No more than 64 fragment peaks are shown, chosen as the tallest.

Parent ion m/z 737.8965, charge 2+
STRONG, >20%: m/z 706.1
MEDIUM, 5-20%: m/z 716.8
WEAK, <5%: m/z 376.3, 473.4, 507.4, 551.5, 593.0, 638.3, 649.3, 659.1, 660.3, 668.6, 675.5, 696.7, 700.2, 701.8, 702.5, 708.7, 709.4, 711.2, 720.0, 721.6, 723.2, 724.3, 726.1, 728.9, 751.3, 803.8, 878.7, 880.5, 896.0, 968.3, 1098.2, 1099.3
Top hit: (tmt)-M(ox)FAEIMMK(tmt)
Estimated probability: 0.99
Modifications: a TMT 6/10/11-plex tag on the N-terminus, oxidation on M1 and a TMT 6/10/11-plex tag on K8; Molecular formula: C60[13C]8H113N11[15N]2O16S3; Theoretical neutral mass: 1473.7799 Da; Matched intensity: 64%; From protein: U4/U6 small nuclear ribonucleoprotein Prp31 (PRPF31, Q8WWY3); Protein's organism: Homo sapiens; Neutral mass: 1473.778 Da
Peaks accounted for: 376.3 y(1), 706.1 b(4)-H2O, 728.9 precursor-H2O++

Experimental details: The sample was obtained from Homo sapiens. Cells and islets lysed, FASP digestion, TMT 11-plex labelling, offline basic pH reversed-phase fractionation into 12 fractions; nanoLC (Accucore C18, 2.5 h gradient) on Orbitrap Fusion with multi-notch SPS-MS3 quantification. The protein sample was treated with trypsin for digestion. Fragment spectra were generated by CID and measured on Orbitrap Fusion. Fragment tolerance: 0.5 m/z.